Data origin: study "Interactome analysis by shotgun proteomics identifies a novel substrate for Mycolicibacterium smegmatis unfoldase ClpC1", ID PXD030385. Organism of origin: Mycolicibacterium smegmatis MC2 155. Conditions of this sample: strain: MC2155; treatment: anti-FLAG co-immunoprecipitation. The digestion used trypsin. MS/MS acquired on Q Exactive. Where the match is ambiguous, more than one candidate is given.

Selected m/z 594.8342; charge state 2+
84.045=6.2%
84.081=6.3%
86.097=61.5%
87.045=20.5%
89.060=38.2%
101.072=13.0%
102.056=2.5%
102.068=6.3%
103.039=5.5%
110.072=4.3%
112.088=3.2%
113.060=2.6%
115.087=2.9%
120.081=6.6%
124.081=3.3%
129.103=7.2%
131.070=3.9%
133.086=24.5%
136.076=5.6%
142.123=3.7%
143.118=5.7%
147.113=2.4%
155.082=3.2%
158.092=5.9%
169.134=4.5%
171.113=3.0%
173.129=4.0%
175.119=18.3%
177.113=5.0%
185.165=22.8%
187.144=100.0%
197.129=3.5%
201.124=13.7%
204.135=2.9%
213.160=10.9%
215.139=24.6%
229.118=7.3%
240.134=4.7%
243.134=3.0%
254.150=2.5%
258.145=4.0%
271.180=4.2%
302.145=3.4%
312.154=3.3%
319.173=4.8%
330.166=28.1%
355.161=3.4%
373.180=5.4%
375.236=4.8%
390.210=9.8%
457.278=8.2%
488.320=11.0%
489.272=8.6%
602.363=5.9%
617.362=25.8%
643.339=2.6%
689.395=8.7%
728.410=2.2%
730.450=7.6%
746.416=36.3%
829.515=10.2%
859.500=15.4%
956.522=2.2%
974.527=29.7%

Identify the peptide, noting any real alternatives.
TLDLGSLVAGSR
Chance of being right: 99%

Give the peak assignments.
86.10: L/I immonium | 112.09: R-NH3 immonium | 143.12: int LG-CO | 158.09: y1-NH3 | 171.11: int LG | 173.13: int SL-CO | 175.12: y1 | 185.17: int LV-CO | 187.14: a2 | 197.13: b2-H2O | 201.12: int SL | 213.16: int LV | 215.14: b2 | 229.12: int LD | 240.13: int LGS-H2O | 258.15: int LGS | 302.15: y3-NH3 | 312.15: b3-H2O | 319.17: y3 | 330.17: b3 | 373.18: y4-NH3 | 390.21: y4 | 602.36: y6 | 689.40: y7 | 728.41: y8-H2O | 746.42: y8 | 859.50: y9 | 956.52: y10-H2O | 974.53: y10